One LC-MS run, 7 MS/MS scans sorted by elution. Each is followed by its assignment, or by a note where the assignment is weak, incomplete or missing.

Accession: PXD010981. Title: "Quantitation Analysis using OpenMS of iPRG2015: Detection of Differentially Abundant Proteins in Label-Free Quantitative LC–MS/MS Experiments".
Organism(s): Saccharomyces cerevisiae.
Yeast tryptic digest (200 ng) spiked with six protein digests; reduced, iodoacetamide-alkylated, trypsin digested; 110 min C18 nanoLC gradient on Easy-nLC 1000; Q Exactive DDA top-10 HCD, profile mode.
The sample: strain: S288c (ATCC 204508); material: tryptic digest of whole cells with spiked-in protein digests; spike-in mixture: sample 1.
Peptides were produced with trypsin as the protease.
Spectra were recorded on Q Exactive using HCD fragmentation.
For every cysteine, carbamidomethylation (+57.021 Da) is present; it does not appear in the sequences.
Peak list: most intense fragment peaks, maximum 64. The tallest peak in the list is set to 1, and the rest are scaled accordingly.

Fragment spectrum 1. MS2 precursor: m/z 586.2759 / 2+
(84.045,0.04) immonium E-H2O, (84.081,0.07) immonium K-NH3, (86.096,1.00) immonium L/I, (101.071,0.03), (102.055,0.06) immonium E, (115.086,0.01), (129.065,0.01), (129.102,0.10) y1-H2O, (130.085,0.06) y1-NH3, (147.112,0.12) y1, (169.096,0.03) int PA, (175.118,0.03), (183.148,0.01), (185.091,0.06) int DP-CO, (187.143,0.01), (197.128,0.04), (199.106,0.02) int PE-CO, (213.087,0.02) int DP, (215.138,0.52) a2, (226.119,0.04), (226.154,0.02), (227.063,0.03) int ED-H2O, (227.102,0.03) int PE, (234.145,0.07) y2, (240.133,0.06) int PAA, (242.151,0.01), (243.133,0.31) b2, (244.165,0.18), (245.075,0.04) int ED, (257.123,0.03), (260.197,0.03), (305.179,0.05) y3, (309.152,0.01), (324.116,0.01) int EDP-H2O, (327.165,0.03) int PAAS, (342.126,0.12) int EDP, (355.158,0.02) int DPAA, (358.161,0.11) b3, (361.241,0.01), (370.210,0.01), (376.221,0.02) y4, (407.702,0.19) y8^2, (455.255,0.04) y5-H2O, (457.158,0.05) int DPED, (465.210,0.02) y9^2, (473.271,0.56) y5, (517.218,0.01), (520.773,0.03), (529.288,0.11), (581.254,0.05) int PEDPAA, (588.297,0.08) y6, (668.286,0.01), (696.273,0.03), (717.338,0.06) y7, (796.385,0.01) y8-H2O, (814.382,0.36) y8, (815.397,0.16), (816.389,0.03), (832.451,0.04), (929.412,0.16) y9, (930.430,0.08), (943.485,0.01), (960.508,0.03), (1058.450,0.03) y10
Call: IEDPEDPAASK
How sure: confident
Close rivals: -
Share of listed intensity explained: 82%
Residues whose order the peaks leave open: none

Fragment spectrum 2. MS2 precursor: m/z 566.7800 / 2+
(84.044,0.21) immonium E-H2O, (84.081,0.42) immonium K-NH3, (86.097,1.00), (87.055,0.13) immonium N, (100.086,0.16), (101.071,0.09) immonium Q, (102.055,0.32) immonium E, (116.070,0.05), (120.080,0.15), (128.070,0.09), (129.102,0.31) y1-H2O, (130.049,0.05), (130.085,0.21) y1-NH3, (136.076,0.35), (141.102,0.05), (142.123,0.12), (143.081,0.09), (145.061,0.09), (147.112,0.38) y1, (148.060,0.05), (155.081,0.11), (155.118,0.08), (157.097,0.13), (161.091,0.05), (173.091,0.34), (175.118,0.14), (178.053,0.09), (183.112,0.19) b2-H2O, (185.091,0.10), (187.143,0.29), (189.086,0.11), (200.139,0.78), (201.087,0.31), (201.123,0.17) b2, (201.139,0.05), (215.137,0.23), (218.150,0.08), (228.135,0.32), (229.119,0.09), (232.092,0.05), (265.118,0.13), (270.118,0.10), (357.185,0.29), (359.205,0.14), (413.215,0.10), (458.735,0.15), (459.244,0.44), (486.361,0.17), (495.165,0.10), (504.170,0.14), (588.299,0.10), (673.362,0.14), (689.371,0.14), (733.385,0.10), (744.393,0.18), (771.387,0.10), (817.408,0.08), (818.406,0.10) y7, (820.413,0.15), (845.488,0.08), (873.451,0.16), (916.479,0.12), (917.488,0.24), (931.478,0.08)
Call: TVNTANQQEK
How sure: leaning
Close rivals: TSPRCQNAAK, doubtful
More than one peptide fits the precursor and some of the fragments.

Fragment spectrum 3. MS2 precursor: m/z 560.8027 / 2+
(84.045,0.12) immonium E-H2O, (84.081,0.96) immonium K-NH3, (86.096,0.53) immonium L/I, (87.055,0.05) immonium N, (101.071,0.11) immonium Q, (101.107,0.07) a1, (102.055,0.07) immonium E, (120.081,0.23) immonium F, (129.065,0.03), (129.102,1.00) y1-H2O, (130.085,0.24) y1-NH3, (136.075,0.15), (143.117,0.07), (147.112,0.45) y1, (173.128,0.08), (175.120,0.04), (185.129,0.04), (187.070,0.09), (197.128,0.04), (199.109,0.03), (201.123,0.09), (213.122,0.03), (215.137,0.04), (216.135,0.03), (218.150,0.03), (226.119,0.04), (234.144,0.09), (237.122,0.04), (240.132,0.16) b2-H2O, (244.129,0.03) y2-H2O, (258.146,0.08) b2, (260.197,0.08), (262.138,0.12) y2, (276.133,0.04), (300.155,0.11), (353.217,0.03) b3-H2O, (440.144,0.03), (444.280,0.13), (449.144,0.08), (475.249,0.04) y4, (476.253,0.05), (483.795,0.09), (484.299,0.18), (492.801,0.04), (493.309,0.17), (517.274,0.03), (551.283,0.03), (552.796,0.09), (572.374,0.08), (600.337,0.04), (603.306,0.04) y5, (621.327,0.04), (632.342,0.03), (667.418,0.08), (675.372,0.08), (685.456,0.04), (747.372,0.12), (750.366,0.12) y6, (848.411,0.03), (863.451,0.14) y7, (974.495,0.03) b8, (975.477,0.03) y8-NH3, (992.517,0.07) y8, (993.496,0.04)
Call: KELFQNVDK
How sure: confident
Close rivals: -
Share of listed intensity explained: 64%
Residues whose order the peaks leave open: N6-V7

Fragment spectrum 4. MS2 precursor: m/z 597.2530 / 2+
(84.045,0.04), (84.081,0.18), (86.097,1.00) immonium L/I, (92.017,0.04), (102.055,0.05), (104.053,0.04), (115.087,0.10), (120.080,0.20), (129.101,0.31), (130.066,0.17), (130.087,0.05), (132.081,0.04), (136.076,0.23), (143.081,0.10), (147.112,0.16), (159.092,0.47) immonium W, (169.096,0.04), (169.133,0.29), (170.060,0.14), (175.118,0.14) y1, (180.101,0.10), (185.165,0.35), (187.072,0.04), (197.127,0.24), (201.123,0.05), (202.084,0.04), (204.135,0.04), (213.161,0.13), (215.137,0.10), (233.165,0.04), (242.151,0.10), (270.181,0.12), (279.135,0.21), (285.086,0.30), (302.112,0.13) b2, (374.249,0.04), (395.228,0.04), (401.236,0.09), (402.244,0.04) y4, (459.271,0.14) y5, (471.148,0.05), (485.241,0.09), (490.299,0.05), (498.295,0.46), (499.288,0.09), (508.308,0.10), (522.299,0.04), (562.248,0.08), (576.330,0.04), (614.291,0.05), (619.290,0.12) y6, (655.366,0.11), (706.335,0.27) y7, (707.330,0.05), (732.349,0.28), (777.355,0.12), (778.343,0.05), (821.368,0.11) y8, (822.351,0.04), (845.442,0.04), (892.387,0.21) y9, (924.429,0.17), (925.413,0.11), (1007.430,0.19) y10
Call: WDADSCGGGLR
How sure: confident
Close rivals: -
Share of listed intensity explained: 31%
Residues whose order the peaks leave open: G8-L10

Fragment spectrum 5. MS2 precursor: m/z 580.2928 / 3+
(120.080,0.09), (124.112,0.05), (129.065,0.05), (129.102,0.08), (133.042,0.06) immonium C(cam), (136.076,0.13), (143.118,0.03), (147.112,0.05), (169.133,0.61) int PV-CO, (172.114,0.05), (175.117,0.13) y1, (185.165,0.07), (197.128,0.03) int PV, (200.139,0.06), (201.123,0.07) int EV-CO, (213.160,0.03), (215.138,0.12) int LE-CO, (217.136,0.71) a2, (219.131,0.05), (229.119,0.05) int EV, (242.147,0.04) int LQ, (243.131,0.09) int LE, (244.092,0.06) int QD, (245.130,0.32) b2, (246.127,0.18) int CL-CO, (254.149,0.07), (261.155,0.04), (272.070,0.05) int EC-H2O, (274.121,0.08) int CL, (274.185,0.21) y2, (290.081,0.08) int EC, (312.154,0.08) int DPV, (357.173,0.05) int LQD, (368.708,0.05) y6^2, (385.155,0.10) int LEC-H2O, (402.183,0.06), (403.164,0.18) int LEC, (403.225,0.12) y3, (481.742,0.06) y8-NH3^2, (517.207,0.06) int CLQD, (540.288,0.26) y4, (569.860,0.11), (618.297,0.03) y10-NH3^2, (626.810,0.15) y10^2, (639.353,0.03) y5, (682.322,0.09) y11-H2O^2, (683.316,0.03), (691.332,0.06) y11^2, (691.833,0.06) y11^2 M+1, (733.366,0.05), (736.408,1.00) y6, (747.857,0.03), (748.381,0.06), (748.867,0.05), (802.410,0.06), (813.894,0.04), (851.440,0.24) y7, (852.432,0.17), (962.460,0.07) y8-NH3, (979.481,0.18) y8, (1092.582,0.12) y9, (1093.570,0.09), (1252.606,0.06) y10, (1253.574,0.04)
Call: IMLECLQDPVHEVR
How sure: confident
Close rivals: -
Share of listed intensity explained: 79%
Residues whose order the peaks leave open: I1-M2

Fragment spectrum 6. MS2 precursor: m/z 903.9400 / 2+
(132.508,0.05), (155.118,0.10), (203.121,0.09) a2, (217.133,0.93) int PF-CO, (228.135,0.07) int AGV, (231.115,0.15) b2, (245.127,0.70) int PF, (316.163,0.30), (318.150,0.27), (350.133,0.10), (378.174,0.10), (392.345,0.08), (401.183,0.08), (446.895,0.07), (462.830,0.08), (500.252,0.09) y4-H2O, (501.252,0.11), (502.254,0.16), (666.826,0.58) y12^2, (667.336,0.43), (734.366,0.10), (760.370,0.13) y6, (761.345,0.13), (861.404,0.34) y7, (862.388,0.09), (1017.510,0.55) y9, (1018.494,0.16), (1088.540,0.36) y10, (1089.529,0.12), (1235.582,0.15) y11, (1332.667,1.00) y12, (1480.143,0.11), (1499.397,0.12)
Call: VMPFPFAGVTNQQNEK
How sure: fairly confident
Close rivals: -
Share of listed intensity explained: 65%
Residues whose order the peaks leave open: V1-M2, P3-F4, G8-V9, N11-K16

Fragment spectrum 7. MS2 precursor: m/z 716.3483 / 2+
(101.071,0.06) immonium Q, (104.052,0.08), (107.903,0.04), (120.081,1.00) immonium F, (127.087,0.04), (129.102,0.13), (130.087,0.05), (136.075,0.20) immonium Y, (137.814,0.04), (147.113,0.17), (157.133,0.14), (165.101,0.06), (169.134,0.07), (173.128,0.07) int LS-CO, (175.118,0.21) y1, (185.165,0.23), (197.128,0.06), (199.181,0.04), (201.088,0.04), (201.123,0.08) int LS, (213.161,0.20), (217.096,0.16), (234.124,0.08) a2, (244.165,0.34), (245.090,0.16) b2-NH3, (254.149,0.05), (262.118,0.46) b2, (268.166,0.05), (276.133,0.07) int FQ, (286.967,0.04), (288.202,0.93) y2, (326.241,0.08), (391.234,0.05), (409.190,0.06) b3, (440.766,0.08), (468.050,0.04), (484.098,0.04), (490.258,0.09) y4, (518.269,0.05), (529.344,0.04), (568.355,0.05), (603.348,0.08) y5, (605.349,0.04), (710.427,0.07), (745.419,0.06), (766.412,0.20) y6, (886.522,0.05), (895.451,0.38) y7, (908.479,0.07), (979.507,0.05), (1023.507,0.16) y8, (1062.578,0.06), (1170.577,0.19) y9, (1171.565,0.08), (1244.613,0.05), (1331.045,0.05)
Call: FNFQEYLSDIR
How sure: confident
Close rivals: -
Share of listed intensity explained: 60%
Residues whose order the peaks leave open: F1-N2, S8-D9